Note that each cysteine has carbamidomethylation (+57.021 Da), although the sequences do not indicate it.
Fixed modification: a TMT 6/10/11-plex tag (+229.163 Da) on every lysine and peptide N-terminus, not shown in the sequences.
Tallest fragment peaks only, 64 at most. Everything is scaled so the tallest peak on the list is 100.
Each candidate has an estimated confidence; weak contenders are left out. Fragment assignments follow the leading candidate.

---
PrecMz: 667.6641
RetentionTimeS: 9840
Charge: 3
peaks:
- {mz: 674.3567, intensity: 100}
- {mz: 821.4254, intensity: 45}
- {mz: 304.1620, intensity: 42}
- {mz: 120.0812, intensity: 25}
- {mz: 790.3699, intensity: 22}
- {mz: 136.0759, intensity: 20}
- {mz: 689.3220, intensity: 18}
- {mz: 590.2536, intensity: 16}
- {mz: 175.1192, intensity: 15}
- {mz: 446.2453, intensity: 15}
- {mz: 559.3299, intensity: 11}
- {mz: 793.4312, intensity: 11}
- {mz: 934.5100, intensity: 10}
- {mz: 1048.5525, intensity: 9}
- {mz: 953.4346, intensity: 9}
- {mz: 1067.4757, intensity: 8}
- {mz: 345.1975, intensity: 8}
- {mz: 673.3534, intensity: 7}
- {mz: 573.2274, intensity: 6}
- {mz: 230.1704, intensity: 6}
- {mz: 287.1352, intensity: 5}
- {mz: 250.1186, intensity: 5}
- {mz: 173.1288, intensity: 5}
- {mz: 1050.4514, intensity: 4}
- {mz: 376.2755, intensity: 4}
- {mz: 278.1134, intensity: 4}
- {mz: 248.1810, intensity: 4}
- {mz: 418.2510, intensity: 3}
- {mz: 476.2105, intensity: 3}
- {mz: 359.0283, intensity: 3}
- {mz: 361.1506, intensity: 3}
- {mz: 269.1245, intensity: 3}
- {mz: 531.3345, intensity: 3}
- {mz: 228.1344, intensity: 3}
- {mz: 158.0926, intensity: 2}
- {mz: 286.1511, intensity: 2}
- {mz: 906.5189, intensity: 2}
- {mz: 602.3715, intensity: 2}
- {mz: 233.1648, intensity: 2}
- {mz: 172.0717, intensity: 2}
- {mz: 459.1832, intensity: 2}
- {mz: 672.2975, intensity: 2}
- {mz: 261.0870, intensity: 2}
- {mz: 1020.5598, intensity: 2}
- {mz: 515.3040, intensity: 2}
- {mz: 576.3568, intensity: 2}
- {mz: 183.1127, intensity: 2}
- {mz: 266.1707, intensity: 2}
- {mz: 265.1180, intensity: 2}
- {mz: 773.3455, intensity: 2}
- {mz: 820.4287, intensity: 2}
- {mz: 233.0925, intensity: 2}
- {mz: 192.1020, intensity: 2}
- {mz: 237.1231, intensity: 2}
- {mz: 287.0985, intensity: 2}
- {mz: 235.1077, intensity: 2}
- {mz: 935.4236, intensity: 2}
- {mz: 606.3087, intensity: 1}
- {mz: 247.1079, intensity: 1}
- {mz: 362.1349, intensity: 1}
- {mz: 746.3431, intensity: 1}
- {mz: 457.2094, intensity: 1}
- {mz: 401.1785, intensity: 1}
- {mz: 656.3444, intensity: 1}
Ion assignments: 674.3567 b4; 821.4254 b5; 304.1620 y2; 120.0812 F immonium; 790.3699 y7; 136.0759 Y immonium; 689.3220 y6; 590.2536 y5; 175.1192 y1; 446.2453 b2; 559.3299 b3; 793.4312 a5; 934.5100 b6; 1048.5525 b7; 953.4346 y8; 1067.4757 y9; 345.1975 b1; 573.2274 y5-NH3; 230.1704 tag ion; 287.1352 y2-NH3; 250.1186 internal NY-CO; 1050.4514 y9-NH3; 278.1134 internal NY; 418.2510 a2; 476.2105 y4; 531.3345 a3; 228.1344 internal LN; 158.0926 y1-NH3; 286.1511 y2-H2O; 906.5189 a6; 172.0717 internal NG; 459.1832 y4-NH3; 672.2975 y6-NH3; 1020.5598 a7; 265.1180 internal YT; 773.3455 y7-NH3; 237.1231 internal YT-CO; 287.0985 internal NGD; 935.4236 y8-H2O; 247.1079 internal YT-H2O; 401.1785 y3-H2O; 656.3444 b4-H2O
Top candidate: DTIDFLNYTVNGDER, probability 0.99
Modifications: only the fixed ones
Precursor mass error: +0.7 ppm
Share of listed intensity explained: 89%
Cleavages seen: 13 of 14
From protein: Epidermal growth factor receptor kinase substrate 8 (EPS8, Q12929)
Neutral mass: 1999.970 Da
Residues the ladder does not order: G12-D13

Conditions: The sample was sourced from Homo sapiens. Sample details: material: lung tissue; clinical group: never-smoker lung adenocarcinoma without EGFR or ALK alteration; extract: tryptic peptides, high-pH reversed-phase fraction, global proteome; fraction: 8. Digestion protease: trypsin. The peptide ions were fragmented by HCD; the mass spectrometer was Q Exactive.